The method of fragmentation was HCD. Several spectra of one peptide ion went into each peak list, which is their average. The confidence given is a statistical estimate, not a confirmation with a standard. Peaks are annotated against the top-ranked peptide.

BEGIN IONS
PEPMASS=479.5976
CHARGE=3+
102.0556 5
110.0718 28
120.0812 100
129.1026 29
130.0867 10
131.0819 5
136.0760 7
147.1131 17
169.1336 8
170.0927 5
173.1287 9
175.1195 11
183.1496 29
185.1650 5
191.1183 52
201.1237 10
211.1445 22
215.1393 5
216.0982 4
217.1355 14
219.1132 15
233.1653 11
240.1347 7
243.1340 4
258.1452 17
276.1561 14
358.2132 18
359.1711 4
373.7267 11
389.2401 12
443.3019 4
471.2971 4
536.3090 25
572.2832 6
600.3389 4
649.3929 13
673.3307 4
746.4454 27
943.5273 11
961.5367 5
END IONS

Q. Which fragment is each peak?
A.
- E immonium, 102.0556
- F immonium, 120.0812
- y(1)-H2O, 129.1026
- y(1)-NH3, 130.0867
- y(1), 147.1131
- int(PL-CO), 183.1496
- a(2), 191.1183
- int(PL), 211.1445
- int(IE-CO), 215.1393
- int(GGT), 216.0982
- b(2), 219.1132
- int(IE), 243.1340
- y(2)-H2O, 258.1452
- y(2), 276.1561
- int(PLF), 358.2132
- b(4)-H2O, 359.1711
- y(6)²⁺, 373.7267
- y(3), 389.2401
- int(PLFI), 471.2971
- y(4), 536.3090
- b(7)-H2O, 572.2832
- int(PLFIE), 600.3389
- y(5), 649.3929
- b(8)-H2O, 673.3307
- y(6), 746.4454
- y(9)-H2O, 943.5273
- y(9), 961.5367

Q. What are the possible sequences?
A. AFTGVGGTPLFIEK
Chance of being right: 0.99